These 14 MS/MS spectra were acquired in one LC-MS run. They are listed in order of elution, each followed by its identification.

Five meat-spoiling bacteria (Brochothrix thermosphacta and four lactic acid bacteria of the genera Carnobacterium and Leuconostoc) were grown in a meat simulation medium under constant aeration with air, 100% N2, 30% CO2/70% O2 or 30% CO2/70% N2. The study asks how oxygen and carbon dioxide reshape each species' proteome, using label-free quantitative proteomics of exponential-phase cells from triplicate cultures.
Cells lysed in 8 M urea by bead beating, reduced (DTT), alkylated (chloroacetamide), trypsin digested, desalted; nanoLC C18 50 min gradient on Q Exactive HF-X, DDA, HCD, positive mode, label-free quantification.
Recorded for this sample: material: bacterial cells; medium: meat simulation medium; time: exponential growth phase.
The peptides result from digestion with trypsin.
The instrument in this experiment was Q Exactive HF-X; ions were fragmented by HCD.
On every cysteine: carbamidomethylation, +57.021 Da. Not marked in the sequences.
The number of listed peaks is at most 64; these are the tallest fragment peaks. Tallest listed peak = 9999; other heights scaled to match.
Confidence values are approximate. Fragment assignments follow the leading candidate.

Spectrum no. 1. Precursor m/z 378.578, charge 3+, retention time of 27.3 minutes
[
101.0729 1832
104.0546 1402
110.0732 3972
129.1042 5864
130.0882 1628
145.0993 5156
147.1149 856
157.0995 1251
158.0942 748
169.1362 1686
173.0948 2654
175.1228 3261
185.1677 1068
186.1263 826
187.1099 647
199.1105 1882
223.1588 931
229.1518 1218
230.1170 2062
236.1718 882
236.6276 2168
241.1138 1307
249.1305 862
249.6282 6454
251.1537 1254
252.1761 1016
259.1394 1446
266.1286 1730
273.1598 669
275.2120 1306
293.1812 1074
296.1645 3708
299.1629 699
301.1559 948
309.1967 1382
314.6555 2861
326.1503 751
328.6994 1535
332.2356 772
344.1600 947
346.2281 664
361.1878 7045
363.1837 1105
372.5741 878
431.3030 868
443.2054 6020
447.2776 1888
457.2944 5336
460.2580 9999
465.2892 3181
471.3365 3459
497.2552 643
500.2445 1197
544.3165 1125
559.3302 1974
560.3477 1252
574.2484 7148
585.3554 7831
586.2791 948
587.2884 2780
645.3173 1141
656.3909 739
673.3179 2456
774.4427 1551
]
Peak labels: imm. H = 110.0732, y1-18 = 129.1042, y1-17 = 130.0882, y1 = 147.1149, a2 = 223.1588, y4^2 = 236.1718, b2 = 251.1537, y2 = 275.2120, b3-18 = 346.2281, prec-18^3 = 372.5741, b4-18 = 447.2776, b4 = 465.2892, y4 = 471.3365
Call: HILTPTPVKK - 99%
Chemical formula: C53H92N14O13
Intensity explained: 19%
Backbone bonds with an ion: 5 of 9
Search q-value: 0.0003
Source protein: Methionyl-tRNA formyltransferase (fmt, A0A1D2JXB8)
Taxon: Brochothrix thermosphacta
Residues the ladder does not order: H1-I2, L3-T4, P5-T6, P7-V8
Looks chimeric with: GRNDMVVGER, charge 3, m/z 378.19; its peaks: y1 = 175.1228, y3 = 361.1878, b4 = 443.2054, y4 = 460.2580, y5 = 559.3302, b5 = 574.2484, b6 = 673.3179

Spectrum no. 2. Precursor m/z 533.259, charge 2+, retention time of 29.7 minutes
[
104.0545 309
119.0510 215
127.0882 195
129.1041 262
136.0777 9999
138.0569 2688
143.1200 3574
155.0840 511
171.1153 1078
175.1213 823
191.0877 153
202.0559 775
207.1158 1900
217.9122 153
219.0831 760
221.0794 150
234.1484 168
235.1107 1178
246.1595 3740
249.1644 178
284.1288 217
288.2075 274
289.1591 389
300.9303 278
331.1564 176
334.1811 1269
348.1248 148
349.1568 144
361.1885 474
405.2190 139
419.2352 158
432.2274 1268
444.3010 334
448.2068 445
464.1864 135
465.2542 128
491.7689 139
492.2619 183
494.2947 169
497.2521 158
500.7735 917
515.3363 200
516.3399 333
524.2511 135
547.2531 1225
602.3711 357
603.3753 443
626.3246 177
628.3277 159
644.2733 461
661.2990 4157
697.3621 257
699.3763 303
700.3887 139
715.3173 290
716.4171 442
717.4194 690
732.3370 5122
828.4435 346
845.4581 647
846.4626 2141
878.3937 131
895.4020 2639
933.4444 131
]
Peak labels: imm. Y = 136.0777, a2 = 143.1200, b2 = 171.1153, y1 = 175.1213, int(YA-28) = 207.1158, int(YA) = 235.1107, y2 = 246.1595, y6^2 = 331.1564, b3 = 334.1811, int(YAN) = 349.1568, y3 = 361.1885, b4 = 405.2190, y4 = 432.2274, y8^2 = 448.2068, int(YAND) = 464.1864, prec-18^2 = 524.2511, y5 = 547.2531, y6-17 = 644.2733, y6 = 661.2990, y7-17 = 715.3173, y7 = 732.3370, y8 = 895.4020
Call: GLYANDADAR - 99%
Chemical formula: C44H68N14O17
Intensity explained: 70%
Backbone bonds with an ion: 8 of 9
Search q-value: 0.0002
Source protein: GTP cyclohydrolase 1 (folE, A0A1D2KB87)
Taxon: Brochothrix thermosphacta
Residues the ladder does not order: G1-L2
Looks chimeric with: AM(ox)ENSAGVLR, charge 2, m/z 532.27; its peaks: b2 = 219.0831, y2 = 288.2075, b3 = 348.1248, y4 = 444.3010, y5 = 515.3363, y6 = 602.3711, y7 = 716.4171, y8 = 845.4581

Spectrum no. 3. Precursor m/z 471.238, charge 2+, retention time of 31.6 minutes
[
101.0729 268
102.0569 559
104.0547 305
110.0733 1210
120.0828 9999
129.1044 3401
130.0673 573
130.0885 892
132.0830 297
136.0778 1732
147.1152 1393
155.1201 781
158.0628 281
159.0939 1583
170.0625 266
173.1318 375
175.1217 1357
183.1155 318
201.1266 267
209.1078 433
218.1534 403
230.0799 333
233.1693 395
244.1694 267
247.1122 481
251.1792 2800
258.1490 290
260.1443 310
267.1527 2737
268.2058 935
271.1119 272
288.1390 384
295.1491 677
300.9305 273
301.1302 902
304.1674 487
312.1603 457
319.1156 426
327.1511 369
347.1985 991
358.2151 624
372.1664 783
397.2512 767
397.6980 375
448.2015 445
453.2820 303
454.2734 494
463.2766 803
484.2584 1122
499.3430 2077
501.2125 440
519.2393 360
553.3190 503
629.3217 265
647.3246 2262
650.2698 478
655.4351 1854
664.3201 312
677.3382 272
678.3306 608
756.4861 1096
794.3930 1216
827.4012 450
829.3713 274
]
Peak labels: imm. E = 102.0569, imm. H = 110.0733, imm. F = 120.0828, y1-18 = 129.1044, y1-17 = 130.0885, imm. Y = 136.0778, y1 = 147.1152, int(HA) = 209.1078, y2-18 = 258.1490, a2 = 267.1527, b2 = 295.1491, y3 = 347.1985, y6^2 = 397.6980, int(FYH) = 448.2015, y4 = 484.2584, int(FYHA) = 519.2393, y5 = 647.3246, y6 = 794.3930
Call: FFYHAEK - 99%
Chemical formula: C47H60N10O11
Intensity explained: 51%
Backbone bonds with an ion: 5 of 6
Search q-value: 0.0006
Residues the ladder does not order: A5-E6

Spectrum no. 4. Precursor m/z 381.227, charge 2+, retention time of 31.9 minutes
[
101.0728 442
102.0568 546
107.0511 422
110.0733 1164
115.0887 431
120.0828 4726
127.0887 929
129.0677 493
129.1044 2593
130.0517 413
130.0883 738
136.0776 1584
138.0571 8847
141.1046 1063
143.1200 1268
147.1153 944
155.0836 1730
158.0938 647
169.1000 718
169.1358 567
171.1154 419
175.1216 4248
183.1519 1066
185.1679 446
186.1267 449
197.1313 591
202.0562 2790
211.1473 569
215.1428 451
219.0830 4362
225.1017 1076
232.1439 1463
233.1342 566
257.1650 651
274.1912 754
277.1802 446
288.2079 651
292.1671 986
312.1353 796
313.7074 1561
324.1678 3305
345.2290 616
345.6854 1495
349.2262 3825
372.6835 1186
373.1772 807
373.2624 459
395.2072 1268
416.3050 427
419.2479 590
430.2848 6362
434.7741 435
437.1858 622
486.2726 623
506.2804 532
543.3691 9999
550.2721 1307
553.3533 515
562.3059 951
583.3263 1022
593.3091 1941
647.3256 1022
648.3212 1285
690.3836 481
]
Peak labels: b2-64 = 155.0836, y1-17 = 158.0938, y1 = 175.1216, b2 = 219.0830, y2-17 = 257.1650, y2 = 274.1912, prec-64^2 = 349.2262, y3 = 373.2624, y4 = 430.2848, y5 = 543.3691
Call: AM(ox)IGVVR - 99%
Chemical formula: C32H60N10O9S
Intensity explained: 35%
Backbone bonds with an ion: 5 of 6
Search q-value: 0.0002
Source protein: Glycine--tRNA ligase beta subunit (glyS, A0A1D2LCX4)
Taxon: Brochothrix thermosphacta
Residues the ladder does not order: A1-M2

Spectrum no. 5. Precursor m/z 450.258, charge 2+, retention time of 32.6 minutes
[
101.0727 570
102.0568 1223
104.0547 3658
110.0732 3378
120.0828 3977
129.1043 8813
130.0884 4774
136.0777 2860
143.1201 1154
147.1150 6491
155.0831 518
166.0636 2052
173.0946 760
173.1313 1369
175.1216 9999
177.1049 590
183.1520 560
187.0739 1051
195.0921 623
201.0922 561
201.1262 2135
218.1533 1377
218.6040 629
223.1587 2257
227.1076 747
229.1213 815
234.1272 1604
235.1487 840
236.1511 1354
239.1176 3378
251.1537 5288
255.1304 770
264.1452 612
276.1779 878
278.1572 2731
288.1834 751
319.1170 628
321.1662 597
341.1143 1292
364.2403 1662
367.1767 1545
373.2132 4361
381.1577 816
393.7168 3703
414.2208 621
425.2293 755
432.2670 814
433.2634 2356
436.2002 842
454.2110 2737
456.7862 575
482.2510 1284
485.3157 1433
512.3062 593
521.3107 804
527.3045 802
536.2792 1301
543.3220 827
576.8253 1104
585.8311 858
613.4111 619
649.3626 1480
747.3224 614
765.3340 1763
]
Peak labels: imm. E = 102.0568, imm. H = 110.0732, y1-18 = 129.1043, y1-17 = 130.0884, imm. Y = 136.0777, y1 = 147.1150, a2 = 223.1587, b2 = 251.1537, b3 = 364.2403, y3 = 373.2132, y6^2 = 393.7168, int(HIY) = 414.2208, b4 = 527.3045, y4 = 536.2792, y5 = 649.3626
Call: LHIYPEK - 99%
Chemical formula: C43H66N10O11
Intensity explained: 42%
Backbone bonds with an ion: 5 of 6
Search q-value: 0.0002
Source protein: Ferredoxin--NADP reductase (BTBSAS_10012, A0A1D2KSF8)
Taxon: Brochothrix thermosphacta
Residues the ladder does not order: P5-E6

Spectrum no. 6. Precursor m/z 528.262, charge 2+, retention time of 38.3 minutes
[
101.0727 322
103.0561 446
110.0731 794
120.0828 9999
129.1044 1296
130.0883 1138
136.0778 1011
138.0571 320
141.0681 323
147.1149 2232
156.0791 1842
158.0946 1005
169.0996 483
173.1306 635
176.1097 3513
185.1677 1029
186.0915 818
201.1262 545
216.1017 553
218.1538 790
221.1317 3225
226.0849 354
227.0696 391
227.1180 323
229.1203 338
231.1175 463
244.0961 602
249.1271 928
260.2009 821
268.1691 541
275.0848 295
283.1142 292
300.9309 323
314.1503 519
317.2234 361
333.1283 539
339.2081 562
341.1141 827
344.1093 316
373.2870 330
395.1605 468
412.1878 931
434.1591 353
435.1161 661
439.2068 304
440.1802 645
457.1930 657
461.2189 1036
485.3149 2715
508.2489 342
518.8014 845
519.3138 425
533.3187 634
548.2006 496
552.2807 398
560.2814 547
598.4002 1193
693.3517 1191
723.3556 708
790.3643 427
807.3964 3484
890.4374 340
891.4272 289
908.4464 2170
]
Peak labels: imm. F = 120.0828, y1-18 = 129.1044, y1-17 = 130.0883, y1 = 147.1149, int(TN) = 216.1017, a2 = 221.1317, b2-18 = 231.1175, b2 = 249.1271, y2 = 260.2009, int(NC) = 275.0848, y3 = 373.2870, int(CCI) = 434.1591, int(NCC) = 435.1161, y4 = 533.3187, int(NCCI) = 548.2006, y5 = 693.3517, y6-17 = 790.3643, y6 = 807.3964, y7-18 = 890.4374, y7-17 = 891.4272, y7 = 908.4464
Call: FTNCCILK - 99%
Chemical formula: C45H74N12O13S2
Intensity explained: 50%
Backbone bonds with an ion: 7 of 7
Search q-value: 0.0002
Source protein: Histidine phosphatase family protein (BTBSAS_20032, A0A1D2LYI1)
Taxon: Brochothrix thermosphacta
Residues the ladder does not order: none

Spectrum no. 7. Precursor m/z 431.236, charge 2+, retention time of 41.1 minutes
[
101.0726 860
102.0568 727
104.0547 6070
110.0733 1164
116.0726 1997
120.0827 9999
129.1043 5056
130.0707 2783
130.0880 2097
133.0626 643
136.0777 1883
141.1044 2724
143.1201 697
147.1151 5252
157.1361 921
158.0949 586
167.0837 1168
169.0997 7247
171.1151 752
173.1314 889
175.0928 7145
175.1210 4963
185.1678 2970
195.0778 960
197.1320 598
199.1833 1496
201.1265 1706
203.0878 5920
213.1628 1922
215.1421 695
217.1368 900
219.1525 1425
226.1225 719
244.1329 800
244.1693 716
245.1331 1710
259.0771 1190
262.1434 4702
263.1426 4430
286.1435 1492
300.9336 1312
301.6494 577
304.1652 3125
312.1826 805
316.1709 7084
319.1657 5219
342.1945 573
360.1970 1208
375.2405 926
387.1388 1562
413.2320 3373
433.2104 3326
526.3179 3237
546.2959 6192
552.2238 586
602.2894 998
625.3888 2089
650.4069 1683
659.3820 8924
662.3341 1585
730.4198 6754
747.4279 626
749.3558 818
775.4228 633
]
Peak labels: imm. E = 102.0568, imm. M = 104.0547, y1-17 = 158.0949, a2 = 175.0928, y1 = 175.1210, b2 = 203.0878, y2 = 304.1652, b3 = 316.1709, y3 = 433.2104, y4 = 546.2959, y5 = 659.3820, y6 = 730.4198
Call: MALLEER - 99%
Chemical formula: C36H64N10O12S
Intensity explained: 37%
Backbone bonds with an ion: 6 of 6
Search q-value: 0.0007
Source protein: Uncharacterized protein (BTBSAS_140020, A0A2X0Q903)
Taxon: Brochothrix thermosphacta
Residues the ladder does not order: none

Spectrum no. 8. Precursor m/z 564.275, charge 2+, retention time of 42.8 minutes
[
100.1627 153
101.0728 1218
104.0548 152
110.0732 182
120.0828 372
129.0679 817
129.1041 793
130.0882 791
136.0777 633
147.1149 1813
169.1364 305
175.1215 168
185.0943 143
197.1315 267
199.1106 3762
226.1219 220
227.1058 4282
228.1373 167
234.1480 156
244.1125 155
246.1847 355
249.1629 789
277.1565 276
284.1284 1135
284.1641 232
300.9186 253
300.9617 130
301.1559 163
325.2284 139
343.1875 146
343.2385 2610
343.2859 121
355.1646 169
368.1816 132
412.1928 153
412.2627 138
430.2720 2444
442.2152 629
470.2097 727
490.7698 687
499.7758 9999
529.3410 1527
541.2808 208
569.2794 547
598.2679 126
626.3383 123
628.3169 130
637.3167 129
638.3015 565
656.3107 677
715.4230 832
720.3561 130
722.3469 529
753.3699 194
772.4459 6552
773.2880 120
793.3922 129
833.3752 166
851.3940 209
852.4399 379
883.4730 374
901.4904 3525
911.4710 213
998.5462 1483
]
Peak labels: imm. F = 120.0828, y1-18 = 129.1041, y1-17 = 130.0882, imm. Y = 136.0777, y1 = 147.1149, y2 = 234.1480, a2 = 249.1629, b2 = 277.1565, y6 = 722.3469, y7-18 = 833.3752, y7 = 851.3940
Call: LYEPFEDSK - 90%
Chemical formula: C52H74N10O18
Intensity explained: 11%
Backbone bonds with an ion: 4 of 8
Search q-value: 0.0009
Source protein: Ribosome maturation factor RimP (rimP, A0A1D2L8M6)
Taxon: Brochothrix thermosphacta
Residues the ladder does not order: L1-Y2, P4-D7
Looks chimeric with: GAPEGWVSPVK, charge 2, m/z 563.81; its peaks: b2 = 129.0679, b3 = 226.1219, y2 = 246.1847, y3 = 343.2385, b4 = 355.1646, y4 = 430.2720, y5 = 529.3410, b6 = 598.2679, y6 = 715.4230, y7 = 772.4459, y8 = 901.4904, y9 = 998.5462

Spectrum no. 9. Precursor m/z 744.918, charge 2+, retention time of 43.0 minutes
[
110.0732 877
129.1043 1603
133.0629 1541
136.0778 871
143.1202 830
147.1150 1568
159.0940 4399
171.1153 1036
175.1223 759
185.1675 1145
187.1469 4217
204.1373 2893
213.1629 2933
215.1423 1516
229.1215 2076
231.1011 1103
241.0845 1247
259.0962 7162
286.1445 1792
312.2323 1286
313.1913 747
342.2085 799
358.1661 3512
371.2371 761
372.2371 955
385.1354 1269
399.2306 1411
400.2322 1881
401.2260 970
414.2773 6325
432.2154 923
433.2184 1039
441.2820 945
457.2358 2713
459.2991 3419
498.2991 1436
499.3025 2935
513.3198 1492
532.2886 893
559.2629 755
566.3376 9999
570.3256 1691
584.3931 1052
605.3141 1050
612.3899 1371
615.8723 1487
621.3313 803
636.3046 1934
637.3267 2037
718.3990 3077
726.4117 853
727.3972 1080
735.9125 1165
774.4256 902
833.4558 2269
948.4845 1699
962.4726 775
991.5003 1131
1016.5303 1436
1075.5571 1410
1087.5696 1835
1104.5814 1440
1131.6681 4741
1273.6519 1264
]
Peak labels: imm. H = 110.0732, y1-18 = 129.1043, y1 = 147.1150, y2 = 204.1373, a2 = 231.1011, b2-18 = 241.0845, b2 = 259.0962, b3 = 358.1661, y4 = 414.2773, y11^2 = 566.3376, int(PAGEHI) = 605.3141, y12^2 = 615.8723, prec-18^2 = 735.9125, b9 = 962.4726, b10 = 1075.5571, y11 = 1131.6681
Call: EEVPAGEHIIPIGK - 90%
Chemical formula: C67H109N17O21
Intensity explained: 38%
Backbone bonds with an ion: 6 of 13
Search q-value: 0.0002
Source protein: Alpha-ketoacid dehydrogenase subunit beta (CNY62_01965, A0A1D2K762)
Taxon: Brochothrix thermosphacta
Residues the ladder does not order: P4-I9, P11-I12
Looks chimeric with: VADTGVDPTELM(ox)VK, charge 2, m/z 745.89; its peaks: b2 = 171.1153, b3 = 286.1445, y7 = 833.4558, y8 = 948.4845, y10 = 1104.5814

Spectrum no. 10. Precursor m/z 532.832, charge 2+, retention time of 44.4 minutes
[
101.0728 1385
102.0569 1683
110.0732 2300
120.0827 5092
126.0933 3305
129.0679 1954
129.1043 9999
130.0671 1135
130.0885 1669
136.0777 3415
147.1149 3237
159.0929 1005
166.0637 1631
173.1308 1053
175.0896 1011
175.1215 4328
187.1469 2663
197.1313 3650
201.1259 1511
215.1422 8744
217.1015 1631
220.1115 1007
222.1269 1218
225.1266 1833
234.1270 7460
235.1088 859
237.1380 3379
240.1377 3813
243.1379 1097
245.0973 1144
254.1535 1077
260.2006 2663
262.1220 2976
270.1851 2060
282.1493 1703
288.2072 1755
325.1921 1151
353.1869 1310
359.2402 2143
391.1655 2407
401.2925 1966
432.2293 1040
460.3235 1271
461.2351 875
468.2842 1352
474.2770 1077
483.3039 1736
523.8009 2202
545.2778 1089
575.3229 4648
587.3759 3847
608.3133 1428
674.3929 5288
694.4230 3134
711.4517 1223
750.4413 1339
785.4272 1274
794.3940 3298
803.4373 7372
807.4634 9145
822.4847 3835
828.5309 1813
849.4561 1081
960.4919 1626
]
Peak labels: imm. H = 110.0732, y1-17 = 130.0885, y1 = 147.1149, b2 = 237.1380, y2 = 260.2006, y7 = 828.5309
Call: VHINIVEIK - 90%
Chemical formula: C49H85N13O13
Intensity explained: 9%
Backbone bonds with an ion: 3 of 8
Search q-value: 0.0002
Residues the ladder does not order: V1-H2, I3-E7

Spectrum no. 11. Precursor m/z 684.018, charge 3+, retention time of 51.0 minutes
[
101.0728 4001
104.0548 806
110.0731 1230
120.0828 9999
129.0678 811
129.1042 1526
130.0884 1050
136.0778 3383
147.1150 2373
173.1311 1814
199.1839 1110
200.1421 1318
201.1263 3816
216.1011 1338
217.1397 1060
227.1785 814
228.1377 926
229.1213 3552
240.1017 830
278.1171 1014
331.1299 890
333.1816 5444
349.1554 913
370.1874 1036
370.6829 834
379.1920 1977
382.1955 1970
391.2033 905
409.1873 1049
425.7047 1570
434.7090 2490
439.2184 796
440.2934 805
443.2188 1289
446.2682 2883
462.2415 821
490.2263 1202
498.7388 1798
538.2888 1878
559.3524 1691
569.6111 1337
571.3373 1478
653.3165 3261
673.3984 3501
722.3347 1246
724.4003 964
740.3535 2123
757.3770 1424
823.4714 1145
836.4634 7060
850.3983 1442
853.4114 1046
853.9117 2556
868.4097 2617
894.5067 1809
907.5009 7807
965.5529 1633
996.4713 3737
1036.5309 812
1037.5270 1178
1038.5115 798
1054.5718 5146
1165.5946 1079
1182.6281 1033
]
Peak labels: imm. Q = 101.0728, imm. M = 104.0548, imm. H = 110.0731, imm. F = 120.0828, y1-18 = 129.1042, y1-17 = 130.0884, imm. Y = 136.0778, y1 = 147.1150, int(LI-28) = 199.1839, int(NL-28) = 200.1421, int(SQ) = 216.1011, a2 = 217.1397, int(LI) = 227.1785, int(NL) = 228.1377, int(YN) = 278.1171, y3 = 333.1816, int(AYN) = 349.1554, b7^2 = 370.6829, b3 = 382.1955, int(YNL) = 391.2033, int(HGVD) = 409.1873, b8-18^2 = 425.7047, b8^2 = 434.7090, b4 = 439.2184, y4 = 446.2682, int(AYNL) = 462.2415, b9-17^2 = 490.2263, b9^2 = 498.7388, b5 = 538.2888, y5 = 559.3524, b6 = 653.3165, y6 = 673.3984, b7-18 = 722.3347, b7 = 740.3535, y7 = 836.4634, b8-18 = 850.3983, b8 = 868.4097, y8 = 907.5009, b9 = 996.4713, y9 = 1054.5718, y10 = 1182.6281
Call: MIHGVDSQQFAYNLIGEK - 99%
Chemical formula: C91H140N24O28S
Intensity explained: 74%
Backbone bonds with an ion: 14 of 17
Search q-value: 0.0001
Source protein: Formamidopyrimidine-DNA glycosylase (mutM, A0A1D2JZZ8)
Taxon: Brochothrix thermosphacta
Residues the ladder does not order: M1-H3, G16-E17
Looks chimeric with: DTGGAAAVESLTFK, charge 2, m/z 683.86; its peaks: b4 = 331.1299, y6 = 724.4003, y7 = 823.4714, y8 = 894.5067

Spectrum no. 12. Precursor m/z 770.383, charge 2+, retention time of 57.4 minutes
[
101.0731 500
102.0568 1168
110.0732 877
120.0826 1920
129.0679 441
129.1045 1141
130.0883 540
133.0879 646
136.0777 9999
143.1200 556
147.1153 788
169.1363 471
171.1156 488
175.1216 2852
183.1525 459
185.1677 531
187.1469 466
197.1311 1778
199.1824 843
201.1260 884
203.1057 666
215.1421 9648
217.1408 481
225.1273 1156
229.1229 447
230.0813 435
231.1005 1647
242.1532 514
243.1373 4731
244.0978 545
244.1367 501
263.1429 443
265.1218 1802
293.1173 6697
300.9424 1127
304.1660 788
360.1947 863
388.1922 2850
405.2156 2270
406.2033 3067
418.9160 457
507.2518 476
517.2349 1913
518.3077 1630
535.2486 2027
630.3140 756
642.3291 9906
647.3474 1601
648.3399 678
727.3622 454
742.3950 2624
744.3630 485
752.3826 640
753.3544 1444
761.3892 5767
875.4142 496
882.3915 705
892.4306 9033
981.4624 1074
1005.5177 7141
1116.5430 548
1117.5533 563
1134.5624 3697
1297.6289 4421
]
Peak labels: a1 = 102.0568, imm. Y = 136.0777, y1 = 175.1216, int(TE-28) = 203.1057, a2 = 215.1421, b2-18 = 225.1273, int(TE) = 231.1005, b2 = 243.1373, int(NE) = 244.0978, int(YE-28) = 265.1218, int(YE) = 293.1173, y2 = 304.1660, b3-18 = 388.1922, y3 = 405.2156, b3 = 406.2033, a4 = 507.2518, b4-18 = 517.2349, b4 = 535.2486, y5 = 647.3474, b5 = 648.3399, y6-17 = 744.3630, y6 = 761.3892, b7-18 = 875.4142, y7 = 892.4306, y8 = 1005.5177, y9-18 = 1116.5430, y9-18 13C = 1117.5533, y9 = 1134.5624, y10 = 1297.6289
Call: EIYELMNELTER - 99%
Chemical formula: C66H106N16O24S
Intensity explained: 70%
Backbone bonds with an ion: 9 of 11
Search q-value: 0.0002
Residues the ladder does not order: E1-I2, E8-L9

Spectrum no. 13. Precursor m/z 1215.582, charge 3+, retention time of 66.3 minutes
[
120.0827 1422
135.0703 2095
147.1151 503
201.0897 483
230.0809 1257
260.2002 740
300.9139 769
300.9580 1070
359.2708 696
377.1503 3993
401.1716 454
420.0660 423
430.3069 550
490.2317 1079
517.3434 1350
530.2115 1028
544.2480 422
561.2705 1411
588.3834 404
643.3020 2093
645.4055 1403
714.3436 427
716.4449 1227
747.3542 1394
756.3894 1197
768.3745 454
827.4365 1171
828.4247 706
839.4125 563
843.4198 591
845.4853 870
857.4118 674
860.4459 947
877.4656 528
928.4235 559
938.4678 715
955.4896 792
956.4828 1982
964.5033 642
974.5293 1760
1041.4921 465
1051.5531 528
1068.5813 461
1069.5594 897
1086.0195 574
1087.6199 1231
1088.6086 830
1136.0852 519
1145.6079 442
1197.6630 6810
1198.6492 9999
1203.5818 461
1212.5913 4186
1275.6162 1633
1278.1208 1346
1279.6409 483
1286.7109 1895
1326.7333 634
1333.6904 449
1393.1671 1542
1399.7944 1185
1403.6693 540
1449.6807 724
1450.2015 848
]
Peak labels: imm. F = 120.0827, y1 = 147.1151, b2 = 230.0809, b3 = 377.1503, b4 = 490.2317, b5-17 = 544.2480, b5 = 561.2705, b6 = 747.3542, y6 = 768.3745, b7-17 = 843.4198, b7 = 860.4459, y7 = 928.4235, y8 = 1041.4921, y19^2 = 1086.0195, y22-18^2 = 1203.5818, y22^2 = 1212.5913, y10 = 1275.6162, y23^2 = 1278.1208, y25^2 = 1393.1671, y12 = 1403.6693, y26^2 = 1449.6807
Call: NDFIAWLTEMPGVTVYSSTEGAPHICCFSVQK - 90%
Chemical formula: C162H242N40O50S3
Intensity explained: 32%
Backbone bonds with an ion: 15 of 31
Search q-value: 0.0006
Source protein: Cysteine desulfurase (CNY62_09260, A0A1D2KXT7)
Taxon: Brochothrix thermosphacta
Residues the ladder does not order: N1-D2, T8-E9, P11-V13, T14-E20, G21-A22, P23-H24, C27-Q31

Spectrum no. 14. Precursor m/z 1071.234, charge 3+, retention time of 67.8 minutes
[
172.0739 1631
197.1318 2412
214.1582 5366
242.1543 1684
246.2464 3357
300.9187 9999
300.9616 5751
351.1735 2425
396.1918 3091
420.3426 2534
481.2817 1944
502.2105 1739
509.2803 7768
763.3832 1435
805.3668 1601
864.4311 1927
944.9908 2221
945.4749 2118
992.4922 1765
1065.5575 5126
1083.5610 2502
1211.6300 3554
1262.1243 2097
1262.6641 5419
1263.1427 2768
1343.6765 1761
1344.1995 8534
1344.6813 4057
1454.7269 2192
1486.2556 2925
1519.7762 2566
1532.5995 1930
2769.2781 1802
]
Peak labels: a2 = 214.1582, b2 = 242.1543, b4-17 = 396.1918, b5-17 = 509.2803, y7 = 763.3832, y8 = 864.4311, y17^2 = 944.9908, y9 = 992.4922, prec-17^3 = 1065.5575, y22^2 = 1211.6300, y23^2 = 1262.1243, y24^2 = 1343.6765
Call: QIGNIYTGSLYLGLM(ox)SLLEHQTTLTEGSR - 90%
Chemical formula: C140H227N37O47S
Intensity explained: 35%
Backbone bonds with an ion: 8 of 28
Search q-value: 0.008
Source protein: Hydroxymethylglutaryl-CoA synthase (mvaS, A0A1D2L756)
Taxon: Brochothrix thermosphacta
Residues the ladder does not order: Q1-I2, G3-I5, G8-L12, G13-H20, T23-R29